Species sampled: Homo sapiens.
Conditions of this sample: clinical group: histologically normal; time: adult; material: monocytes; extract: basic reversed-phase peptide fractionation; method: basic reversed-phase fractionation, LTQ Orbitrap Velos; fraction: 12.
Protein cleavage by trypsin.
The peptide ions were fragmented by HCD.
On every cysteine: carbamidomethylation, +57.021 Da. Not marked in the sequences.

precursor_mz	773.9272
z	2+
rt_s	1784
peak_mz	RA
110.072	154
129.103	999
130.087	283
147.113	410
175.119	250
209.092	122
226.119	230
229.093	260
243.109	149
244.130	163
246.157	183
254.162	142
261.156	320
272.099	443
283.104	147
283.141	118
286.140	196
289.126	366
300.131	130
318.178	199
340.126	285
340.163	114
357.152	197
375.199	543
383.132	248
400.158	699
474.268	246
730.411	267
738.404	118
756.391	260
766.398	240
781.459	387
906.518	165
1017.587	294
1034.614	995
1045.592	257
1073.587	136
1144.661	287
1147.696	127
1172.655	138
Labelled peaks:
147.113 y1
261.156 y2
318.178 y3
375.199 y4
474.268 y5
781.459 y8
1034.614 y10
1147.696 y11
272.099 b3
400.158 b4
766.398 b7
1073.587 b10
1172.655 b11
129.103 y1-H2O
130.087 y1-NH3
244.130 y2-NH3
1017.587 y10-NH3
383.132 b4-NH3
738.404 a7
1045.592 a10
1144.661 a11
229.093 internal-GGN
243.109 internal-NQ
254.162 internal-PR
300.131 internal-GNQ
Candidate: [Carbamyl]-GGNQLPRPPIVGGNK 99%
Modifications: carbamylation on the N-terminus
From protein: Actin nucleation-promoting factor WAS (WAS, P42768)
Residues: 322-336
Species: Homo sapiens
Residues whose order the peaks leave open: G1-N3, P6-R7, P8-I10